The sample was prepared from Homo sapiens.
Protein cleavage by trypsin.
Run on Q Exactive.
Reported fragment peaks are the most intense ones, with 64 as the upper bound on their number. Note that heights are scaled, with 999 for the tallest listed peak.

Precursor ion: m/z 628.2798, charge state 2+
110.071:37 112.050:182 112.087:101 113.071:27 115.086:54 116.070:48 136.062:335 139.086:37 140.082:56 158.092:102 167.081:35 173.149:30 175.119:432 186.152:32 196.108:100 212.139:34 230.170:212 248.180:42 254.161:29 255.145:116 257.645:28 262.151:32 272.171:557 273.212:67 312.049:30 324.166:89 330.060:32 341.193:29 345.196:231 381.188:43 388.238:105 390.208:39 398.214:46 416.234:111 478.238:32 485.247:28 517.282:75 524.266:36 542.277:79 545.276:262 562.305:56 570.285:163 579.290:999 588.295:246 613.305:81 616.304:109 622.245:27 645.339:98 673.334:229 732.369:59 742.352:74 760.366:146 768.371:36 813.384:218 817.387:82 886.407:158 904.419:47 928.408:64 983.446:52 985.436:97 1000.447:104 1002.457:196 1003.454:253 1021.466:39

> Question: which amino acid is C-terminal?
R, arginine.

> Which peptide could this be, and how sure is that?
  [+229.1629]-DAEQSGS[+79.9663]PR, 0.99

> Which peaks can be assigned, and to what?
y(1) 175.119 | y(2) 272.171 | b(1) 345.196 | b(2) 416.234 | b(3) 545.276 | b(4) 673.334 | b(5) 760.366 | b(6) 817.387 | y(1)-NH3 158.092 | y(2)-H2O 254.161 | y(2)-NH3 255.145 | y(3)-H3PO4 341.193 | y(4)-H3PO4 398.214 | y(5)-H3PO4 485.247 | y(6)-H3PO4 613.305 | y(8)-H3PO4 813.384 | b(5)-H2O 742.352 | b(7)-H3PO4 886.407 | a(2) 388.238 | a(3) 517.282 | a(4) 645.339 | a(5) 732.369 | precursor-H3PO4++ 579.290 | immonium R-NH3 112.087 | intact tag 230.170

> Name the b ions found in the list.
b1, b2, b3, b4, b5 and b6.

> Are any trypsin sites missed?
Zero.

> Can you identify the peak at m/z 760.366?
The peak at m/z 760.366 comes from b(5), that is, the first 5 residues (DAEQS), charge 1+.